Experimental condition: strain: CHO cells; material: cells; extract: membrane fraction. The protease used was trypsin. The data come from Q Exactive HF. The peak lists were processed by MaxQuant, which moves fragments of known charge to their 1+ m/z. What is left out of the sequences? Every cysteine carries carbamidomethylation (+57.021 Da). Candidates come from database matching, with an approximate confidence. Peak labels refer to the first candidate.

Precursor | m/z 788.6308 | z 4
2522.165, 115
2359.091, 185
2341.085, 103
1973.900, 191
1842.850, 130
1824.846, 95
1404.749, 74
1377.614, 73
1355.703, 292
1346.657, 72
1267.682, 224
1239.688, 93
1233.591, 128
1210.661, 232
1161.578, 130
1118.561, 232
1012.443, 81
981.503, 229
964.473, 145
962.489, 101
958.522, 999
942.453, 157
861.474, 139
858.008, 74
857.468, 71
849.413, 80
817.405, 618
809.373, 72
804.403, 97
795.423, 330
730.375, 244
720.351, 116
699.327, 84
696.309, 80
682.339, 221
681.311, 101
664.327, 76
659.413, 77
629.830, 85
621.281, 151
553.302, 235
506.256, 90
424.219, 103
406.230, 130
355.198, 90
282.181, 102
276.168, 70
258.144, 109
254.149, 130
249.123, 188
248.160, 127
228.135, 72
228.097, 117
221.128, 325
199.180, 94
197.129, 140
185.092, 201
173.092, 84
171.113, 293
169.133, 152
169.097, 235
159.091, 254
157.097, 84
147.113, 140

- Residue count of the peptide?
  28 amino acid residues.

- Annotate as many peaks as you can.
  795.42 -> y7, 171.11 -> b2, 159.09 -> W immonium, 553.30 -> y5, 1118.56 -> y9, 981.50 -> y8, 682.34 -> y6, 1973.90 -> y16, 2359.09 -> y20, 964.47 -> y8-NH3, 147.11 -> y1, 1842.85 -> y15, 406.23 -> y4, 254.15 -> b3-H2O, 1161.58 -> b12-NH3, 1233.59 -> y10, 248.16 -> y2, 2522.17 -> y21, 258.14 -> int. SGL, 2341.09 -> y20-H2O, 1824.85 -> y15-H2O, 355.20 -> b4-H2O, 664.33 -> y6-H2O

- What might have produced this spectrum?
  #1 VATTSGLYGTNLMEHTEIDHWLEFSATK - 0.99

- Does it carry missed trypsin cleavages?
  There are none.

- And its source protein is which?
  Bifunctional glutamate/proline--tRNA ligase (EPRS1, Q7SIA2), residues 61 to 88 (not unique: other genes encoding it, 1).

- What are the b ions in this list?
  b2.

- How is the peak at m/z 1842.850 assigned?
  The m/z 1842.850 peak is y15, meaning the last 15 residues (EHTEIDHWLEFSATK), charge 1+.